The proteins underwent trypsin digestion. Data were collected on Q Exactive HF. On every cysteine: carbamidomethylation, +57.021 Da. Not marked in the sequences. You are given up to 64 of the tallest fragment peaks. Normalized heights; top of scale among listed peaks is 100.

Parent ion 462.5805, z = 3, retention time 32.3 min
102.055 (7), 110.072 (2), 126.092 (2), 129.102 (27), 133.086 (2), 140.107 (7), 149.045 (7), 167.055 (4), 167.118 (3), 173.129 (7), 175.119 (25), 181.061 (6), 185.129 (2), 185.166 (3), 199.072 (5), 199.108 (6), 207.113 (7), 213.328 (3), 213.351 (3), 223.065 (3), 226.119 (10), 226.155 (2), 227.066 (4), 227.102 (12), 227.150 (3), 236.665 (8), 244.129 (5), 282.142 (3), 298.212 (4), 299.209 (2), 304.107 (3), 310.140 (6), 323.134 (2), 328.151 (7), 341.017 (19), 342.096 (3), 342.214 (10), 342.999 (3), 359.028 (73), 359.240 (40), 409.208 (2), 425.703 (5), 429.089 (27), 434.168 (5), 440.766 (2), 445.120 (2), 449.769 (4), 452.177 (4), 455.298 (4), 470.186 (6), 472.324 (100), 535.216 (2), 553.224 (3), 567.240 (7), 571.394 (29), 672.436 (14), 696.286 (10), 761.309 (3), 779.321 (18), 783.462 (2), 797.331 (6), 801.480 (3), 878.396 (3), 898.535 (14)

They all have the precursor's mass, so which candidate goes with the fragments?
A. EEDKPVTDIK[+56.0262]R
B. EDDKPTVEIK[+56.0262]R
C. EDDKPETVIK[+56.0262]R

Answer C: EDDKPETVIK[+56.0262]R.

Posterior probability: 90%
Peaks accounted for:
472.324,y3
359.240,y2
571.394,y4
175.119,y1
898.535,y7
672.436,y5
227.102,int(PE)
342.214,y2-NH3
696.286,b6-H2O
236.665,y3^2+
102.055,a1
567.240,b5-H2O
328.151,int(PET)
797.331,b7-H2O
470.186,b4-H2O
199.108,int(PE-CO)
310.140,int(PET-H2O)
244.129,int(DK)
298.212,int(IK[+56.0262])
449.769,y7^2+
227.066,b2-H2O
455.298,y3-NH3
342.096,b3-H2O
801.480,y6
226.155,int(KP)
440.766,y7-H2O^2+
783.462,y6-H2O